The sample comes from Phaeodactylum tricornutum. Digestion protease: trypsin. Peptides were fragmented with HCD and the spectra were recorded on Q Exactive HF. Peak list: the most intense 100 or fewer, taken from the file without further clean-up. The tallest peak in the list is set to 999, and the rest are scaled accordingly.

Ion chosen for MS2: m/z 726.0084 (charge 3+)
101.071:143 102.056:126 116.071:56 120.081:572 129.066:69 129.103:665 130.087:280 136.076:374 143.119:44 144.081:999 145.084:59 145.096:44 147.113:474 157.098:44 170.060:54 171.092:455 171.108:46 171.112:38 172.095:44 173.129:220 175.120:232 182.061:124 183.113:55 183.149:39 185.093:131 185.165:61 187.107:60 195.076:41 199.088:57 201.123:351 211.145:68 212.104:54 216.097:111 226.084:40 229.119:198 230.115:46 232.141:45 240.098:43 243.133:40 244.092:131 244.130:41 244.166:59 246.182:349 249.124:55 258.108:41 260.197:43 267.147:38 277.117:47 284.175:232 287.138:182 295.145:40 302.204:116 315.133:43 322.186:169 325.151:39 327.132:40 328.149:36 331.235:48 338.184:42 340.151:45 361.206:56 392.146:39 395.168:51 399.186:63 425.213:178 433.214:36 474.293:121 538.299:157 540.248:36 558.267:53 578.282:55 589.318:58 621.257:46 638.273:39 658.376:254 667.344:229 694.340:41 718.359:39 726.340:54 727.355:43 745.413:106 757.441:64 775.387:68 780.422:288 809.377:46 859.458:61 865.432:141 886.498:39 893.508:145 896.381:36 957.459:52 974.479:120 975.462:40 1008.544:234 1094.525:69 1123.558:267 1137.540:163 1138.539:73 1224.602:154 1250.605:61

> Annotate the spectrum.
{"147.113": "y1 +K", "246.182": "y2 +V", "361.206": "y3 +D", "474.293": "y4 +L", "589.318": "y5 +D", "718.359": "y6 +E", "865.432": "y7 +F", "433.214": "y7(2+)", "1250.605": "y10 +EQQ", "201.123": "b2 +LS", "129.103": "y1-H2O", "130.087": "y1-NH3", "975.462": "y8-H2O", "183.113": "b2-H2O", "173.129": "a2", "392.146": "int. FED", "101.071": "Imm-Q", "102.056": "Imm-E", "120.081": "Imm-F"}

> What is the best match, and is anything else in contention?
  LSSTM(+15.99)DKFEQQFEDLDVK (confidence 0.99)

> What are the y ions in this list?
y1, y2, y3, y4, y5, y6, y7 and y10.

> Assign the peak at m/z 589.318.
m/z 589.318: y5, the last 5 residues (DLDVK), charge 1+.

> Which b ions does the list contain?
b2.

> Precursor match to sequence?
The mass error is -0.4 ppm, as the calculated m/z is 726.0087.